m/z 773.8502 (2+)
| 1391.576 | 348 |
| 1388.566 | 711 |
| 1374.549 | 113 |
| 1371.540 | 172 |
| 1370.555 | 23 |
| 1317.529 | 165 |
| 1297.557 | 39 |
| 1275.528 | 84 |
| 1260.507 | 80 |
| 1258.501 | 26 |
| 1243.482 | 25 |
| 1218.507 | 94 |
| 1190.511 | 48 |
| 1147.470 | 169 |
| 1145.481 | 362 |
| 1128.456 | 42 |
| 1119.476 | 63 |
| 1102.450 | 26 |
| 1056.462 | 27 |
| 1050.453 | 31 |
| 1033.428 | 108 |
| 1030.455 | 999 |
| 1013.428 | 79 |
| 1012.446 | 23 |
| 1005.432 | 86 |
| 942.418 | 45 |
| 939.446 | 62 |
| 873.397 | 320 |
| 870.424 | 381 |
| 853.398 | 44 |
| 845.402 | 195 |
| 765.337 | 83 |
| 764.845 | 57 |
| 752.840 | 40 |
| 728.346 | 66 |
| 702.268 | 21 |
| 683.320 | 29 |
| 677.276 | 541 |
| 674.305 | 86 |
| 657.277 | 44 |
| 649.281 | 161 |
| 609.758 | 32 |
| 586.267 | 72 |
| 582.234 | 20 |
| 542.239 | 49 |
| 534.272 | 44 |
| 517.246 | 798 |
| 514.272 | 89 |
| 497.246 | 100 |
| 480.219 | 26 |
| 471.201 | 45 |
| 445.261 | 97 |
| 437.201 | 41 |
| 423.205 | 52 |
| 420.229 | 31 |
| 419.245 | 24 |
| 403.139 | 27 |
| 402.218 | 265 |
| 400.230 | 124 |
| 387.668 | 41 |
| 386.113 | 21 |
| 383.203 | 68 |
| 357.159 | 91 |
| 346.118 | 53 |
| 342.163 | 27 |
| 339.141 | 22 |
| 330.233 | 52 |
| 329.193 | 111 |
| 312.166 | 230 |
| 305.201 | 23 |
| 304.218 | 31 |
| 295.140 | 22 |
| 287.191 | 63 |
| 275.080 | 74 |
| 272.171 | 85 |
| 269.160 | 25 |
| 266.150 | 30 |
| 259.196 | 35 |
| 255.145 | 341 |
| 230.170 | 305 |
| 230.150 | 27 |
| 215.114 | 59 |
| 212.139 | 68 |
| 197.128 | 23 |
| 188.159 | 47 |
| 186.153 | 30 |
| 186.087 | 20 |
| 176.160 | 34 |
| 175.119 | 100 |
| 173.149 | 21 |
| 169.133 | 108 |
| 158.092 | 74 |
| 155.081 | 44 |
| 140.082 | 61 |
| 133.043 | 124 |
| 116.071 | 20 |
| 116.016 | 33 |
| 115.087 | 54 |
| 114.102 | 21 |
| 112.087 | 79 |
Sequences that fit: {"[TMT6plex]-GDDC[Carbamidomethyl]PVC[Carbamidomethyl]NAGPR": "99%"}
Formula: C58[13C]4H100N19[15N]O22S2
Calculated monoisotopic mass: 1545.6867 Da
Bond coverage: 10 of 11
Observed mass: 1545.686 Da
Order not shown by the fragments: P5-V6
Marked peaks: 112.09 [R-17 immonium], 133.04 [C(cam) immonium], 155.08 [internal GP], 158.09 [y(1)-17], 169.13 [internal PV-28], 175.12 [y(1)], 186.09 [internal NA], 197.13 [internal PV], 230.17 [cleaved tag], 255.15 [y(2)-17], 259.20 [a(1)], 272.17 [y(2)], 275.08 [internal C[Carbamidomethyl]N], 287.19 [b(1)], 312.17 [y(3)-17], 329.19 [y(3)], 346.12 [internal C[Carbamidomethyl]NA], 357.16 [internal C[Carbamidomethyl]PV], 383.20 [y(4)-17], 400.23 [y(4)], 402.22 [b(2)], 403.14 [internal C[Carbamidomethyl]NAG], 471.20 [internal PVC[Carbamidomethyl]N], 497.25 [y(5)-17], 514.27 [y(5)], 517.25 [b(3)], 542.24 [internal PVC[Carbamidomethyl]NA], 649.28 [a(4)], 657.28 [y(6)-17], 674.31 [y(6)], 677.28 [b(4)], 764.85 [parent-18(2+)], 765.34 [parent-17(2+)], 845.40 [a(6)], 853.40 [y(8)-17], 870.42 [y(8)], 873.40 [b(6)], 1005.43 [a(7)], 1013.43 [y(9)-17], 1030.46 [y(9)], 1033.43 [b(7)], 1119.48 [a(8)], 1128.46 [y(10)-17], 1145.48 [y(10)], 1147.47 [b(8)], 1190.51 [a(9)], 1218.51 [b(9)], 1243.48 [y(11)-17], 1258.50 [b(10)-17], 1260.51 [y(11)], 1275.53 [b(10)]

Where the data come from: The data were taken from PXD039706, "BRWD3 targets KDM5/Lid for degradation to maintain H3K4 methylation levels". The sample was obtained from Drosophila melanogaster. Sample conditions: material: embryos; time: 18-24 h after egg laying; extract: anti-HA immunoprecipitation; mixed conditions: BRWD3-HA IP and Oregon-R control IP, 3 replicates each. Proteins were cut into peptides with trypsin. Fragmentation was carried out by HCD, with Orbitrap Fusion as the instrument.